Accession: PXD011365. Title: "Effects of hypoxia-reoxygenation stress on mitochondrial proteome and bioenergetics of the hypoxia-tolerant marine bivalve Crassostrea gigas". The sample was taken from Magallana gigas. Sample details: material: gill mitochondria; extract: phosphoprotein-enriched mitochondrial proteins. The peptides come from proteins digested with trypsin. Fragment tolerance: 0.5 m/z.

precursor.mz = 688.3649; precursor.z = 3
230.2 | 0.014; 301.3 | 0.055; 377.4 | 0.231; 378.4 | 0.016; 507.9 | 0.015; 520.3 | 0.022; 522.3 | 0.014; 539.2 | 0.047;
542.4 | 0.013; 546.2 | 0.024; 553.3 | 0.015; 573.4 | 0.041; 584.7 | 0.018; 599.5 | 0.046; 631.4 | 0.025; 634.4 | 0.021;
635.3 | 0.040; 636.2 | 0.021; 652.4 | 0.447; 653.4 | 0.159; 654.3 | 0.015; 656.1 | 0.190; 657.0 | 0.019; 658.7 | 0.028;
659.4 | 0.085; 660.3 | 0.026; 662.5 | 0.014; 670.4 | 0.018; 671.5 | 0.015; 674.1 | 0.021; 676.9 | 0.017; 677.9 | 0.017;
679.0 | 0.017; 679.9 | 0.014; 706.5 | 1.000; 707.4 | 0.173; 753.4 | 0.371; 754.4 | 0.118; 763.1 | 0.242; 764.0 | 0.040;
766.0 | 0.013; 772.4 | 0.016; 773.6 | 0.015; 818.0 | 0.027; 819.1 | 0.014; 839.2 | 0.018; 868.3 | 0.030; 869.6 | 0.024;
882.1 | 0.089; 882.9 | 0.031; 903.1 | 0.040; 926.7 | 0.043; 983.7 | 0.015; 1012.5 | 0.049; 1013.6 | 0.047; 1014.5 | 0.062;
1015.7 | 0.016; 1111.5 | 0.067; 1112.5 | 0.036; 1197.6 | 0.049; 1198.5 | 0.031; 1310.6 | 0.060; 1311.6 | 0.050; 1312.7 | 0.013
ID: VDNPLLPFEGDIPGGLQPGK
Match confidence: very strong, 99%
Chemical formula: C94H147N23O29; Matched intensity: 70%; Observed mass: 2062.073 Da; Stretches of unproven order: V1-L5, P7-D11, P13-L16, P18-K20
Interpreted peaks: y8 753.4, y8²⁺ 377.4, y14²⁺ 706.5, y15²⁺ +L 763.1, b5 539.2, b6 +L 652.4, b11 1197.6, b12 +I 1310.6, b12²⁺ 656.1, b16²⁺ 818.0, b17²⁺ +Q 882.1, b6-H2O 634.4, b6-NH3 635.3, b6-NH3 M+1 636.2, b6 M+1 653.4, y8 M+1 754.4, b11 M+1 1198.5, b12 M+1 1311.6